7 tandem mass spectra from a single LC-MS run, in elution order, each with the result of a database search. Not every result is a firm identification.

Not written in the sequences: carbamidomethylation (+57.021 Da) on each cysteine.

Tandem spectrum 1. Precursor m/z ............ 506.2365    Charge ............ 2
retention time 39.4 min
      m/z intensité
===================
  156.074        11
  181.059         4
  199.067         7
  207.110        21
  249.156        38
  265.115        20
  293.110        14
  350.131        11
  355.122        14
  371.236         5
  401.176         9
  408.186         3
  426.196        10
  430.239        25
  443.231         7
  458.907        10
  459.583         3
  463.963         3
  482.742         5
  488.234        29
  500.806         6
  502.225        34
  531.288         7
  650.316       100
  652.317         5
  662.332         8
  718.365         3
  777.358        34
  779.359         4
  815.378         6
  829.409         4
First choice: AYDMTPGTR (0.90)
Mass error: +9.2 ppm
Cleavages seen: 4 of 8
From protein: Aminopeptidase specific for acidic amino acids (CPM_0400, A0A1N5T150)
Protein's organism: Cuniculiplasma divulgatum
Fragment assignments: a2 = 207.110 | b3 = 350.131 | y4 = 430.239 | y5 = 531.288 | y6 = 662.332 | y7 = 777.358

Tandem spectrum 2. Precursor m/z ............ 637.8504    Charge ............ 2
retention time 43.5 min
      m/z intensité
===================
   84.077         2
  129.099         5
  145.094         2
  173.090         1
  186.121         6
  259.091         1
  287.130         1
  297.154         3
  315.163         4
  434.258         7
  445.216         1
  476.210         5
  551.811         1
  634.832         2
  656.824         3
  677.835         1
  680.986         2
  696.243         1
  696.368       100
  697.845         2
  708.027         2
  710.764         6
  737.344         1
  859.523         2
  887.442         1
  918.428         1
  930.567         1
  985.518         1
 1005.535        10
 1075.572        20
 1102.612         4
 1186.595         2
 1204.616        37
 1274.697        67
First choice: KGETNIKDIEK (0.60)
Fragment assignments: b2 = 186.121 | b3-H2O = 297.154 | b3 = 315.163 | precursor = 1274.697

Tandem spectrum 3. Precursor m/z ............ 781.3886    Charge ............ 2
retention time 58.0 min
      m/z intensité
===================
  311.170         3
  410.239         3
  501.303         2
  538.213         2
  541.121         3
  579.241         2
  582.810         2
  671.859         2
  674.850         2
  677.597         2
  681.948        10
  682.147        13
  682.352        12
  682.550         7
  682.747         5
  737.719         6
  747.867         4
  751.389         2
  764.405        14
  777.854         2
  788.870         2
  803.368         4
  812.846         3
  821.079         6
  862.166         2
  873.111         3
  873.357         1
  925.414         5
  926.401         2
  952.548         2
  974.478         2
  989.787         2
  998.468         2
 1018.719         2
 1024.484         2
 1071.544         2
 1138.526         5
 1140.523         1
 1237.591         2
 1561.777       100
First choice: NIPVNVVECDFAGK (0.90)
Mass error: +1.3 ppm
Cleavages seen: 4 of 13
Fragment assignments: y8 = 925.414 | y9 = 1024.484 | y10 = 1138.526 | y11 = 1237.591 | precursor = 1561.777

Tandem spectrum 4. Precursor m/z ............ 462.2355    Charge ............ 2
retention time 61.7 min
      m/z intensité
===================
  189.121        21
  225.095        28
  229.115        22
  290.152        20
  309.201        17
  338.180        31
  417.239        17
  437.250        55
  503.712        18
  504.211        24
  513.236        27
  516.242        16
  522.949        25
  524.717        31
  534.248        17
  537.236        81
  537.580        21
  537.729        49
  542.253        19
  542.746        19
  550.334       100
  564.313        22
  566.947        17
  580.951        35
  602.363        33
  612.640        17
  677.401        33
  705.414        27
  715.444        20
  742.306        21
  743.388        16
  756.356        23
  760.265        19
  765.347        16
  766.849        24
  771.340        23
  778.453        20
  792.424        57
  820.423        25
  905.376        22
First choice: MDLFEIR (0.90)
Mass error: -1.9 ppm
Cleavages seen: 4 of 6
From protein: GNAT family N-acetyltransferase (CPM_1664, A0A1N5W7V6)
Protein's organism: Cuniculiplasma divulgatum
Fragment assignments: y3 = 417.239 | y4 = 564.313 | y5 = 677.401 | y6 = 792.424

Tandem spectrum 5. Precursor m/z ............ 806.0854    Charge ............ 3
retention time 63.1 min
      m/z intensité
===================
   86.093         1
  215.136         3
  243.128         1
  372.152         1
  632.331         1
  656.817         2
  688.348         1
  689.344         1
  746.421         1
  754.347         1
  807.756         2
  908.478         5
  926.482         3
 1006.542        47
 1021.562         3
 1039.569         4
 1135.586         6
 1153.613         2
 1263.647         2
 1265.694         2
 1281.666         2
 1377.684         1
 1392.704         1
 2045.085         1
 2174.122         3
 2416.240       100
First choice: ELESKPELINQEPYNSWLVK (0.90)
Mass error: +0.9 ppm
Cleavages seen: 8 of 19
From protein: Probable glycine cleavage system H protein (gcvH, A0A1N5T175)
Protein's organism: Cuniculiplasma divulgatum
Fragment assignments: a2 = 215.136 | int(NQE) = 372.152 | y10++ = 632.331 | y11++ = 689.344 | y6 = 746.421 | b8-H2O = 908.478 | b8 = 926.482 | y8 = 1006.542 | b9-H2O = 1021.562 | b9 = 1039.569 | y9 = 1135.586 | b10 = 1153.613 | y10 = 1263.647 | b11 = 1281.666 | y11 = 1377.684 | b12-H2O = 1392.704 | y17 = 2045.085 | y18 = 2174.122 | precursor = 2416.240

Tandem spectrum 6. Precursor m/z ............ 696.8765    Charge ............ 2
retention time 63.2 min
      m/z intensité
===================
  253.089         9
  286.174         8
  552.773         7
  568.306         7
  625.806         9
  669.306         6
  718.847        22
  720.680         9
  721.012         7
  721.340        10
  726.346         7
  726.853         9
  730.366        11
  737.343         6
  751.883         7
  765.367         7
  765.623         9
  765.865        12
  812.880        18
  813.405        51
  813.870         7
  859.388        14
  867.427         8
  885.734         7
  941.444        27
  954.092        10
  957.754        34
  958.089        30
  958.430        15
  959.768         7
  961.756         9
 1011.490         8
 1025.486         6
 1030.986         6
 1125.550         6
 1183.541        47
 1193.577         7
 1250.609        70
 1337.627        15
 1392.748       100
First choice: HDPLNDIINTIK (0.60)
Fragment assignments: b2 = 253.089 | precursor = 1392.748

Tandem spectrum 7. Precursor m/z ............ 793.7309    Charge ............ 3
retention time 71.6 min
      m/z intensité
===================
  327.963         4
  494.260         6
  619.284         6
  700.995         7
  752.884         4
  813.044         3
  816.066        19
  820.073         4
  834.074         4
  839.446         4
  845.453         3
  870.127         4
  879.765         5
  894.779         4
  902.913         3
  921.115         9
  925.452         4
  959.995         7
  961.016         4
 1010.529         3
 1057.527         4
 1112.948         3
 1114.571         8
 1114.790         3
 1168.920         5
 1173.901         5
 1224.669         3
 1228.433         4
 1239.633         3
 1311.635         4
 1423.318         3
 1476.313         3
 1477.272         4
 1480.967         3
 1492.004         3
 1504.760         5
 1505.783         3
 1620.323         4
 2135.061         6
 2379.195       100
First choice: MIDTPFGIPSAEIEIGDFNGKK (0.60)
Fragment assignments: y14++ = 752.884 | y18++ = 959.995 | y19++ = 1010.529 | y14 = 1504.760 | y20 = 2135.061 | precursor = 2379.195

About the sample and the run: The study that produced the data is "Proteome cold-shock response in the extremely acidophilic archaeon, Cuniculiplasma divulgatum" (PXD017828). Sample origin: Cuniculiplasma divulgatum. Sample conditions: strain: S5 (JCM 30642T); material: cells; medium: modified DSMZ medium 88. Enzyme used for proteolysis: trypsin.